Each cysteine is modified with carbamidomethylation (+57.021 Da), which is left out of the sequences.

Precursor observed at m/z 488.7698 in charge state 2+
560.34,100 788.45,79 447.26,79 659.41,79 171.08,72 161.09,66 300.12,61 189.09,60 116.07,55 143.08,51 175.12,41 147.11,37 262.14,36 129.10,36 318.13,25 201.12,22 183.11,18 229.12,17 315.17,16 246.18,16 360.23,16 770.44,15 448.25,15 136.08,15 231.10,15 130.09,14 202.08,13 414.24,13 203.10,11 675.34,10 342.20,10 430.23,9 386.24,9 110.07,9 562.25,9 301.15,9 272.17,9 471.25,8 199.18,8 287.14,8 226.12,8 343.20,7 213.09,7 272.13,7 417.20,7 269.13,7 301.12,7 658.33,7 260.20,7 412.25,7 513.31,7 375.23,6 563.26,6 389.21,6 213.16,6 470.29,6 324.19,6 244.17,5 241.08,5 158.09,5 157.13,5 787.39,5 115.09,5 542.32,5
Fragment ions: 147.11 y1, 246.18 y2, 360.23 y3, 447.26 y4, 560.34 y5, 659.41 y6, 788.45 y7, 189.09 b2, 318.13 b3, 417.20 b4, 129.10 y1-H2O, 130.09 y1-NH3, 343.20 y3-NH3, 430.23 y4-NH3, 770.44 y7-H2O, 171.08 b2-H2O, 300.12 b3-H2O, 161.09 a2, 389.21 a4, 183.11 LS-H2O internal, 201.12 LS internal, 202.08 SN internal, 203.10 TE-CO internal, 213.09 TE-H2O internal, 213.16 VL internal, 229.12 EV internal, 231.10 TE internal, 301.15 SNV internal, 315.17 LSN internal, 324.19 EVL-H2O internal, 342.20 EVL internal, 414.24 VLSN internal
Sequence: STEVLSNVK (secure, 99%)
Mods: none; Elemental formula: C41H73N11O16; Calculated mass: 975.5237 Da; Intensity explained: 71%; Taxon: Homo sapiens; Measured neutral mass: 975.525 Da; Stretches of unproven order: S1-T2

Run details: Sample organism: Homo sapiens. Recorded for this sample: strain: HEK293T; material: cells; method: Q Exactive, data-dependent MS/MS. Fragmentation type: HCD.